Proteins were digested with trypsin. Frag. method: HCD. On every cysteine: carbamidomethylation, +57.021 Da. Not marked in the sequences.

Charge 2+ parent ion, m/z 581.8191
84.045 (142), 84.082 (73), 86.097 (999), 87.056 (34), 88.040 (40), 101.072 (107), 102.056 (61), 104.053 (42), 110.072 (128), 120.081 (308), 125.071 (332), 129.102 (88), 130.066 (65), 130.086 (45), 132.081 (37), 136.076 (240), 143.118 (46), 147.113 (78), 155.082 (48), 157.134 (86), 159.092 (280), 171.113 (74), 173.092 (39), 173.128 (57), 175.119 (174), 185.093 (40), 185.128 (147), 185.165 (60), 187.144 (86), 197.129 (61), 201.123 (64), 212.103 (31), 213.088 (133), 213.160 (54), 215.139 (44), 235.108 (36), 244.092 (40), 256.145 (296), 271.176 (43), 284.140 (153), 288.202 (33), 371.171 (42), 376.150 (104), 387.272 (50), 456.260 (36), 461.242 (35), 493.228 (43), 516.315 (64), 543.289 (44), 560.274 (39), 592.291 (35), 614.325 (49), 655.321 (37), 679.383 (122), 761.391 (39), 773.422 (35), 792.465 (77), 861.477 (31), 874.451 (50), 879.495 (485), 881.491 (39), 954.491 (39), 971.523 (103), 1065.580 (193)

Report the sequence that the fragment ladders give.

The uncharged mass of the precursor at m/z 581.8191 (2+) is 1161.624 Da.

Take water plus a proton (19.018) as the start and read the y series from the C-terminus:
y1 175.119: +156.101 = R
y2 288.202: +113.083 = L/I
y3 387.272: +99.070 = V
y4 516.315: +129.043 = E
y5 679.383: +163.068 = Y
y6 792.465: +113.082 = L/I
y7 879.495: +87.030 = S
y8 1065.580: +186.085 = W
Last y ion to MH+: 97.05 = P

b ions in order from the N-terminus, measured from a proton (1.007):
b2 284.140: +283.133 = perhaps P + W (order unknown)
b3 371.171: +87.031 = S

Peptide match PWSLYEVLR; calc. mass 1161.618 Da. The mass differences alone cannot distinguish L from I.

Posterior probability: 0.99
Labelled peaks: 86.097 (imm(L/I)), 879.495 (y(7)), 256.145 (a(2)), 159.092 (imm(W)), 136.076 (imm(Y)), 1065.580 (y(8)), 175.119 (y(1)), 284.140 (b(2)), 84.045 (imm(E-H2O)), 679.383 (y(5)), 792.465 (y(6)), 201.123 (int(SL)), 516.315 (y(4)), 102.056 (imm(E)), 185.165 (int(VL-CO)), 173.128 (int(SL-CO)), 213.160 (int(VL)), 387.272 (y(3)), 493.228 (int(SLYE)), 271.176 (y(2)-NH3), 371.171 (b(3)), 288.202 (y(2)), 861.477 (y(7)-H2O)